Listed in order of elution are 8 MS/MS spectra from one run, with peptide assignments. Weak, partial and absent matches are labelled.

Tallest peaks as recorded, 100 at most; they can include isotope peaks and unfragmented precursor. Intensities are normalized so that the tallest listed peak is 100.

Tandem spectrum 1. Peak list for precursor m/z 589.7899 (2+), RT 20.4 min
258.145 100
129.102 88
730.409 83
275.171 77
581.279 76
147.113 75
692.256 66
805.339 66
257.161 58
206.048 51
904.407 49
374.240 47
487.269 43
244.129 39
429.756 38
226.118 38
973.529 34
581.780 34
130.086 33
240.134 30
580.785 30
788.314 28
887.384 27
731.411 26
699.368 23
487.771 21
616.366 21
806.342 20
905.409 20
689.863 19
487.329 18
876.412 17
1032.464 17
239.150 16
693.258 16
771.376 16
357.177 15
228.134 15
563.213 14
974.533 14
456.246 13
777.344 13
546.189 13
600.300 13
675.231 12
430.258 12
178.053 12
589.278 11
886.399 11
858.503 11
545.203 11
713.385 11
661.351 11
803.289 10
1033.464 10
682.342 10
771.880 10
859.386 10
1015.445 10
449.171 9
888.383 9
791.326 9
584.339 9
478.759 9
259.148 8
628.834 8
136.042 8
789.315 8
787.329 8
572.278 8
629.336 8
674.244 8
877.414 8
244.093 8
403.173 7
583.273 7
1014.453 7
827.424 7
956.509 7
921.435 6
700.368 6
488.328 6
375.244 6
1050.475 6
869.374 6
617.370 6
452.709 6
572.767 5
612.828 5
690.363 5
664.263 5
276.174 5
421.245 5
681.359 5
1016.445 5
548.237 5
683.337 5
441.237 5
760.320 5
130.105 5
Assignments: no assignments
Possible peptides: unidentified

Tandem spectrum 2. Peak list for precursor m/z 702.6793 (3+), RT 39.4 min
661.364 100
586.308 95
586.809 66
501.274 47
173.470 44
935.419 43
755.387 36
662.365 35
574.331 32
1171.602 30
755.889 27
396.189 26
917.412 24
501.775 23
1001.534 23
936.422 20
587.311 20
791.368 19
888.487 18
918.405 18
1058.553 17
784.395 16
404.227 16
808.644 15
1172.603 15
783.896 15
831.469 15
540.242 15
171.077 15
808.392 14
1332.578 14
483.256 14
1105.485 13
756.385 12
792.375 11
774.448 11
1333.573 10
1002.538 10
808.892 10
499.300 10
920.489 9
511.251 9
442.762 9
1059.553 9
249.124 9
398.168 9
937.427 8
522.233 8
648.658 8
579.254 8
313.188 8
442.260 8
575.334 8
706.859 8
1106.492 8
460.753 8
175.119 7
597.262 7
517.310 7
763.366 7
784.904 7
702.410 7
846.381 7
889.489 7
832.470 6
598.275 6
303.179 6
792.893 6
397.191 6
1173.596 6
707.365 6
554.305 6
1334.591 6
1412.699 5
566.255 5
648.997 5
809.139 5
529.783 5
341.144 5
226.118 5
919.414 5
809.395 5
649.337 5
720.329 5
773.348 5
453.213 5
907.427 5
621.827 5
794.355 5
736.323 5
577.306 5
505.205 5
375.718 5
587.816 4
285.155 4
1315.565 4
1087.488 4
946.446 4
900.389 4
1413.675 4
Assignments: 171.08 internal P[+15.9949]G, 175.12 y1, 226.12 internal PQ, 303.18 y3, 341.14 internal P[+15.9949]GP[+15.9949]G, 396.19 internal P[+15.9949]GPQ, 397.19 internal P[+15.9949]GPQ isotope, 398.17 internal P[+15.9949]GP[+15.9949]GG, 404.23 y4, 453.21 internal P[+15.9949]GPQG, 499.30 y5-H2O, 501.27 y11^2, 501.78 y11^2 isotope, 511.25 internal P[+15.9949]GP[+15.9949]GGI, 517.31 y5, 522.23 b6-H2O, 529.78 y12^2, 540.24 b6, 574.33 y6, 575.33 y6 isotope, 577.31 y13-H2O^2, 579.25 b7-H2O, 586.31 y13^2, 586.81 y13^2 isotope, 587.31 y13^2 2nd isotope, 587.82 y13^2 3rd isotope, 597.26 b7, 621.83 y14^2, 661.36 y7, 662.37 y7 isotope, 706.86 y16^2, 707.37 y16^2 isotope, 755.39 y17^2, 755.89 y17^2 isotope, 756.39 y17^2 2nd isotope, 774.45 y8, 783.90 y18^2, 784.40 y18^2 isotope, 784.90 y18^2 2nd isotope, 831.47 y9, 832.47 y9 isotope, 846.38 b10-H2O, 888.49 y10, 889.49 y10 isotope, 907.43 a11, 917.41 b11-H2O, 935.42 b11, 936.42 b11 isotope, 937.43 b11 2nd isotope, 1001.53 y11, 1002.54 y11 isotope, 1058.55 y12, 1059.55 y12 isotope, 1087.49 b13-H2O, 1105.49 b13, 1106.49 b13 isotope, 1171.60 y13, 1172.60 y13 isotope, 1173.60 y13 2nd isotope, 1315.57 b16-NH3, 1332.58 b16, 1333.57 b16 isotope, 1412.70 y16
Possible peptides:
#1 GSP[+15.9949]GPQGPP[+15.9949]GAP[+15.9949]GP[+15.9949]GGISGITGAR [0.60]

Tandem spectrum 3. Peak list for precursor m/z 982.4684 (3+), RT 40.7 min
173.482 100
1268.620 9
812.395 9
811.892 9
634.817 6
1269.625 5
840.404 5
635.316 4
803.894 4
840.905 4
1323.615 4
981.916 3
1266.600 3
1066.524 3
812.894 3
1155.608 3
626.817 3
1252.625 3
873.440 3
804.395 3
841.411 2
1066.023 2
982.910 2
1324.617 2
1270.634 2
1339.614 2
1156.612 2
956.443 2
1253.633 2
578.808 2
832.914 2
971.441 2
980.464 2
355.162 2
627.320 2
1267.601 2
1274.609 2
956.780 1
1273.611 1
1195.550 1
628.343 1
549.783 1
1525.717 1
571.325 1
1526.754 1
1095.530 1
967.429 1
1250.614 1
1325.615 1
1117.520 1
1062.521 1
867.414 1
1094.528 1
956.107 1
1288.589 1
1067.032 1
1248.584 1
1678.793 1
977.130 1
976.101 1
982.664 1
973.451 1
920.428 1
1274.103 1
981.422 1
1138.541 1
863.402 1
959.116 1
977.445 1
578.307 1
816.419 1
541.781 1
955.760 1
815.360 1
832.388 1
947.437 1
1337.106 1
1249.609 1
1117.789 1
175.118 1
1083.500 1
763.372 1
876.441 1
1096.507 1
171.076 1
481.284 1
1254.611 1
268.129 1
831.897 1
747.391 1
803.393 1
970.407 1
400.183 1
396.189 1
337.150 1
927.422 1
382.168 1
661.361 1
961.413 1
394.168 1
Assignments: 175.12 y1, 268.13 internal GPP[+15.9949], 355.16 internal SGPP[+15.9949], 382.17 b5-H2O, 396.19 internal P[+15.9949]GPQ, 400.18 b5, 549.78 y11^2, 571.33 y5, 628.34 y6, 634.82 y13^2, 635.32 y13^2 isotope, 763.37 y16^2, 803.39 y17-NH3^2, 811.89 y17^2, 812.40 y17^2 isotope, 812.89 y17^2 2nd isotope, 815.36 b10, 816.42 y8, 831.90 y18-NH3^2, 840.40 y18^2, 840.91 y18^2 isotope, 841.41 y18^2 2nd isotope, 867.41 y19-NH3^2, 873.44 y9, 1066.02 y23^2, 1066.52 y23^2 isotope, 1067.03 y23^2 2nd isotope, 1094.53 y24^2, 1138.54 y12-NH3, 1195.55 b14, 1248.58 b15-H2O, 1250.61 y13-H2O, 1266.60 b15, 1267.60 b15 isotope, 1268.62 y13, 1269.63 y13 isotope, 1270.63 y13 2nd isotope, 1273.61 y28^2, 1274.10 y28^2 isotope, 1274.61 y28^2 2nd isotope, 1323.62 b16, 1324.62 b16 isotope, 1325.62 b16 2nd isotope, 1337.11 y30-NH3^2, 1525.72 y16
Possible peptides:
#1 GPTGSP[+15.9949]GTSGPP[+15.9949]GLAGPP[+15.9949]GSP[+15.9949]GPQGSTGP[+15.9949]P[+15.9949]GIR [0.35]

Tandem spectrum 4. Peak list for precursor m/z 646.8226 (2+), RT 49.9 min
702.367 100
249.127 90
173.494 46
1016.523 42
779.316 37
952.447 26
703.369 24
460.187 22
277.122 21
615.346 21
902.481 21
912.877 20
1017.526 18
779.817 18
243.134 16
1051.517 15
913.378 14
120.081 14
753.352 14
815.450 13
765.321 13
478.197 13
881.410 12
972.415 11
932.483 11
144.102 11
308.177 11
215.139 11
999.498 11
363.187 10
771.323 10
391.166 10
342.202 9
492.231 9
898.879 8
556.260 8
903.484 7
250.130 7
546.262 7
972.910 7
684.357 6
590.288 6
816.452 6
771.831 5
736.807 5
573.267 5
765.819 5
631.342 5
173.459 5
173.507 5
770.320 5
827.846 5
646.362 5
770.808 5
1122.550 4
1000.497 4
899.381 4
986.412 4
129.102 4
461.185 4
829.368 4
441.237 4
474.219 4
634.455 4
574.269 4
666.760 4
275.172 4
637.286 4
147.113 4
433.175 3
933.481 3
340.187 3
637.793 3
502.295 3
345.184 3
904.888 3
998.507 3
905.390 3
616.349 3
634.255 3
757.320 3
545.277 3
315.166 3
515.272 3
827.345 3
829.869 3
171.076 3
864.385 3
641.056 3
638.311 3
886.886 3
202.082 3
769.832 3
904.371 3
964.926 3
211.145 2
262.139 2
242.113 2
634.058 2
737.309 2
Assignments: 129.10 y1-H2O, 147.11 y1, 202.08 internal NS, 211.15 internal LP, 215.14 internal IE-CO, 243.13 internal IE, 249.13 a2, 250.13 a2 isotope, 262.14 y2, 277.12 b2, 315.17 internal INS, 340.19 internal PIE, 363.19 y3, 391.17 b3, 441.24 internal PIET, 460.19 b4-H2O, 461.19 b4-H2O isotope, 474.22 y4-H2O, 478.20 b4, 492.23 y4, 556.26 internal PIETD, 573.27 b5-H2O, 574.27 b5-H2O isotope, 638.31 parent-NH3^2, 684.36 y6-H2O, 702.37 y6, 703.37 y6 isotope, 815.45 y7, 816.45 y7 isotope, 902.48 y8, 903.48 y8 isotope, 998.51 y9-H2O, 999.50 y9-NH3, 1000.50 y9-NH3 isotope, 1016.52 y9, 1017.53 y9 isotope
Possible peptides:
#1 M[+31.9898]INSLPIETDK [0.85]
Elemental formula: C54H93N13O21S
Order not fixed by the main ion series: M1-I2, P6-I7

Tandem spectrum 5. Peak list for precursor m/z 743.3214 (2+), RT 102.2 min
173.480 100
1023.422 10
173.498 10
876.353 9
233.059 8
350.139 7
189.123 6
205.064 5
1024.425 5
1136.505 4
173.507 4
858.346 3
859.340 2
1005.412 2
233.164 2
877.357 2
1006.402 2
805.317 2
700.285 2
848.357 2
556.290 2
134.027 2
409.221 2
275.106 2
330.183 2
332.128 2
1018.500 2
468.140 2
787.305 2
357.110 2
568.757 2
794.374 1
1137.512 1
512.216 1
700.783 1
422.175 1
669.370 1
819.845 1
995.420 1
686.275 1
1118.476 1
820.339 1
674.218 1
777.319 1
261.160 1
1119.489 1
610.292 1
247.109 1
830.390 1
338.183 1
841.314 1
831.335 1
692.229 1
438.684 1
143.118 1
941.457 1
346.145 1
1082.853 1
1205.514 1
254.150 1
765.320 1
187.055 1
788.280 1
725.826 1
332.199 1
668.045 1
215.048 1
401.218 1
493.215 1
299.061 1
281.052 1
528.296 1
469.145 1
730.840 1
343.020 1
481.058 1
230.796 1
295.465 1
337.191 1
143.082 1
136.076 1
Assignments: 189.12 y2, 332.13 y3-H2O, 332.20 internal LAF, 338.18 internal SHL, 346.15 internal IC[+58.0055]A, 350.14 y3, 409.22 internal SHLA, 422.18 internal FIC[+58.0055], 438.68 b8^2, 468.14 b4, 469.15 b4 isotope, 493.22 internal AFIC[+58.0055], 512.22 b9^2, 568.76 b10^2, 610.29 y5, 674.22 b6-H2O, 692.23 b6, 777.32 a7, 787.31 b7-H2O, 805.32 b7, 848.36 a8, 858.35 b8-H2O, 876.35 b8, 877.36 b8 isotope, 995.42 a9, 1005.41 b9-H2O, 1006.40 b9-NH3, 1018.50 y9, 1023.42 b9, 1024.43 b9 isotope, 1136.51 b10, 1137.51 b10 isotope
Possible peptides:
#1 TSC[+47.9847]QSHLAFIC[+58.0055]AV [0.85]
Elemental formula: C61H96N16O23S2
Order not fixed by the main ion series: T1-Q4, S5-H6, A12-V13

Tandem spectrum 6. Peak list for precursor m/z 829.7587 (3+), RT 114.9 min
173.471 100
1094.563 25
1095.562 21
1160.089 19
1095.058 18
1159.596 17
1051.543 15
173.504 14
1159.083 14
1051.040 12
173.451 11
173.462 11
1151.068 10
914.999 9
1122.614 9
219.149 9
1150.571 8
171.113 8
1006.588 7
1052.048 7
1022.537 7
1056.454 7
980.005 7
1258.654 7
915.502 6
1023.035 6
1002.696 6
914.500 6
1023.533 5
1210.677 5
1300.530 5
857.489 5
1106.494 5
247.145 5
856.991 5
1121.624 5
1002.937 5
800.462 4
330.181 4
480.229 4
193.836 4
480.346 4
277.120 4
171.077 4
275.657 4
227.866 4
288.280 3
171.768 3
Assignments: 171.11 b2, 856.99 y16^2, 857.49 y16^2 isotope, 914.50 y17^2, 915.00 y17^2 isotope, 915.50 y17^2 2nd isotope, 1006.59 y10, 1022.54 y19^2, 1023.04 y19^2 isotope, 1023.53 y19^2 2nd isotope, 1051.04 y20^2, 1051.54 y20^2 isotope, 1052.05 y20^2 2nd isotope, 1094.56 y21^2, 1095.06 y21^2 isotope, 1095.56 y21^2 2nd isotope, 1121.62 y11, 1150.57 y22-NH3^2, 1151.07 y22-NH3^2 isotope, 1159.08 y22^2
Possible peptides:
#1 GIESGSEDLEVLHN[+0.9840]GLAFISTGLK [0.85]
Elemental formula: C109H175N27O39
Order not fixed by the main ion series: G1-I2, S6-E7, L9-H13, G15-K24

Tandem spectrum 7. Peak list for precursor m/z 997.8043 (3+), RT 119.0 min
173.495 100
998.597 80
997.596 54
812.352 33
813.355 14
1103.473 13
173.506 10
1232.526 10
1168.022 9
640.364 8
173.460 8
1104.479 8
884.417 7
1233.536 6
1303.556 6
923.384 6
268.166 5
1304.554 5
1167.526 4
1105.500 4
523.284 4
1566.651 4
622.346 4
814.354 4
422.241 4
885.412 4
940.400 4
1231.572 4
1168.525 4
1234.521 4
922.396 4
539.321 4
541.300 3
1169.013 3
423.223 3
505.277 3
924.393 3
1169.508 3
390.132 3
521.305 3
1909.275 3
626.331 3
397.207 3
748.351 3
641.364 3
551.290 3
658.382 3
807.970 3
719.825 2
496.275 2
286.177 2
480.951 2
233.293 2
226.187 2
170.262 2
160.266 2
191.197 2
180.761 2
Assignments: 268.17 b3-H2O, 286.18 b3, 390.13 internal P[+15.9949]EM[+15.9949], 397.21 internal PVEA, 422.24 internal PAGPV, 423.22 y3, 539.32 b6-H2O, 640.36 b7-H2O, 641.36 b7-H2O isotope, 658.38 b7, 748.35 y6-CH4SO, 812.35 y6, 813.36 y6 isotope, 814.35 y6 2nd isotope, 922.40 y7-H2O, 923.38 y7-NH3, 924.39 y7-NH3 isotope, 940.40 y7, 1103.47 y8, 1104.48 y8 isotope, 1167.53 y20^2, 1168.02 y20^2 isotope, 1168.53 y9-CH4SO, 1232.53 y9, 1233.54 y9 isotope, 1303.56 y10, 1304.55 y10 isotope
Possible peptides:
#1 VSVVATTPAGPVEAFDFAEYQP[+15.9949]EM[+15.9949]FEK [0.40]

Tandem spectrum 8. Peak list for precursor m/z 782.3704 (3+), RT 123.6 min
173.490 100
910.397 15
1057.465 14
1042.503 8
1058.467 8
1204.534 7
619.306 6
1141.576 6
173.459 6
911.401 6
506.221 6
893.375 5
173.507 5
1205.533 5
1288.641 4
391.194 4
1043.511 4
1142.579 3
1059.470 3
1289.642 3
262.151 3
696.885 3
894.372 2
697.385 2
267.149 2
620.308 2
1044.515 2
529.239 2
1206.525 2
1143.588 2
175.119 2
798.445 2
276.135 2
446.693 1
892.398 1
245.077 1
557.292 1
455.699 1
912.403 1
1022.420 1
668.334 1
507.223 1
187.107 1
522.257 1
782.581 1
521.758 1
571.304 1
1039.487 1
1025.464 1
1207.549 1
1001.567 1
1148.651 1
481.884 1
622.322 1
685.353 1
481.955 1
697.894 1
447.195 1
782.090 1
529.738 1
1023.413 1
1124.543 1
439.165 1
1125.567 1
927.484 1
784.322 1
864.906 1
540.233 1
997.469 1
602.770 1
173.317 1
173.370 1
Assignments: 175.12 y1, 245.08 internal ED, 262.15 y2, 276.14 internal FQ, 391.19 y3, 439.17 internal FQM[+31.9898], 446.69 y7-H2O^2, 447.20 y7-H2O^2 isotope, 455.70 y7^2, 506.22 y4, 507.22 y4 isotope, 521.76 b9^2, 522.26 b9^2 isotope, 529.24 y8^2, 529.74 y8^2 isotope, 571.30 b5, 602.77 y9^2, 619.31 y5, 620.31 y5 isotope, 685.35 b6, 798.45 b7, 893.38 y7-NH3, 894.37 y7-NH3 isotope, 910.40 y7, 911.40 y7 isotope, 912.40 y7 2nd isotope, 927.48 b8, 1042.50 b9, 1043.51 b9 isotope, 1044.52 b9 2nd isotope, 1057.47 y8, 1058.47 y8 isotope, 1059.47 y8 2nd isotope, 1124.54 b10-NH3, 1141.58 b10, 1142.58 b10 isotope, 1143.59 b10 2nd isotope, 1204.53 y9, 1205.53 y9 isotope, 1288.64 b11, 1289.64 b11 isotope
Possible peptides:
#1 LKDVDNLEDVFFQM[+31.9898]LDESR [0.85]
Elemental formula: C101H157N25O37S
Order not fixed by the main ion series: L1-D5, Q13-M14

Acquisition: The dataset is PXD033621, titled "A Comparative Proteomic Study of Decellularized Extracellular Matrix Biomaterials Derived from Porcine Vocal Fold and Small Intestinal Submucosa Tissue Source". The biological source of the sample is Sus scrofa. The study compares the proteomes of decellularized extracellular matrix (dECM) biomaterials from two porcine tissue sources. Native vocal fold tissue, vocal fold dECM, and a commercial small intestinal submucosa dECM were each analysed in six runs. Sample details: material: small intestinal submucosa; treatment: decellularized (commercial). For digestion, trypsin was used. The data come from Orbitrap Fusion.